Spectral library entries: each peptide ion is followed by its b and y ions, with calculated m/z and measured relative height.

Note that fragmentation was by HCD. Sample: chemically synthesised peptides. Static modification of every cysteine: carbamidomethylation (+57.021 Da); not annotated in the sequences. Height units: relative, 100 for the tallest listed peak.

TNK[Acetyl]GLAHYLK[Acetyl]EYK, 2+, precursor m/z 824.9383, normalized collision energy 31
147.113:45 y1+
216.098:12 b2+
310.176:84 y2+
386.203:52 b3+
439.219:31 y3+
443.225:37 b4+
547.287:6 y8++
556.309:9 b5+
605.833:20 b10++
609.324:53 y4+
627.346:10 b6+
632.340:25 y10++
670.354:8 b11++
717.393:100 y11++
722.408:30 y5+
764.405:28 b7+
774.414:10 y12++
885.472:60 y6+
927.468:29 b8+
1022.531:90 y7+
1040.552:36 b9+
1093.568:81 y8+
1206.652:31 y9+
1210.658:47 b10+
1263.673:95 y10+
1339.700:59 b11+
1433.779:11 y11+

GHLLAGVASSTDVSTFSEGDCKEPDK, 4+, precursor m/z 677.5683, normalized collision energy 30
147.113:15 y1+
195.088:26 b2+
308.172:24 b3+
324.695:13 b7++
359.193:43 y3+
360.214:12 b8++
421.256:11 b4+
488.235:14 y4+
492.293:17 b5+
549.314:69 b6+
582.745:12 y10++
616.330:19 y5+
648.383:100 b7+
656.280:20 y11++
706.804:21 y12++
719.420:39 b8+
750.320:75 y13++
772.391:12 b16++
776.361:22 y6+
799.854:35 y14++
806.452:5 b9+
815.907:30 b17++
857.367:45 y15++
907.891:24 y16++
948.409:28 y8+
951.407:30 y17++
994.923:26 y18++
1030.442:13 y19++
1077.452:5 y9+
1164.484:23 y10+
1311.552:13 y11+
1412.600:4 y12+
1499.632:6 y13+

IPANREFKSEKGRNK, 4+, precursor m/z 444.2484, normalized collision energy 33
301.690:2 y5++
409.728:7 y7++
473.775:1 y8++
474.278:8 y4+
498.271:3 y12+++
521.950:21 y13+++
522.285:16 b9++
547.309:3 y9++
554.301:100 y14+++
602.373:5 y5+
731.416:2 y6+
746.903:2 y12++
782.421:3 y13++
818.448:5 y7+

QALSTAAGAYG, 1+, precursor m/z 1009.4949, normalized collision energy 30
200.103:80 b2+
239.103:25 y2+
313.187:100 b3+
501.267:38 b5+
572.304:45 b6+
643.341:26 b7+
700.362:24 b8+
771.400:38 b9+

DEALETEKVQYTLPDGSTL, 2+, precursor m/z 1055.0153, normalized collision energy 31
132.102:1 y1+
233.150:5 y2+
245.077:11 b2+
316.114:15 b3+
429.198:6 b4+
492.230:1 y5+
558.241:4 b5+
572.280:4 b10++
589.283:100 y6+
659.288:4 b6+
702.367:14 y7+
704.336:1 b12++
788.331:3 b7+
803.415:2 y8+
916.426:4 b8+
966.478:3 y9+
997.502:5 y18++
1015.494:11 b9+
1094.536:1 y10+
1143.553:9 b10+
1306.616:3 b11+
1520.748:3 b13+

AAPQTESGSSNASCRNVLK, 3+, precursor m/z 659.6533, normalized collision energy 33
143.081:6 b2+
147.113:13 y1+
240.134:3 b3+
260.197:10 y2+
531.280:5 y9++
574.796:2 y10++
618.312:5 y11++
646.822:8 y12++
690.338:31 y13++
754.860:24 y14++
805.384:100 y15++
869.413:22 y16++
876.472:8 y7+
917.939:22 y17++
947.509:4 y8+
1061.552:3 y9+
1148.584:2 y10+
1379.670:1 y13+

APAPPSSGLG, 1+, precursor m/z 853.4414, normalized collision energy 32
169.097:5 b2+
240.134:2 b3+
337.187:5 b4+
517.262:10 y6+
521.272:2 b6+
608.304:3 b7+
614.314:100 y7+
665.325:2 b8+
685.352:3 y8+
778.409:3 b9+
782.404:2 y9+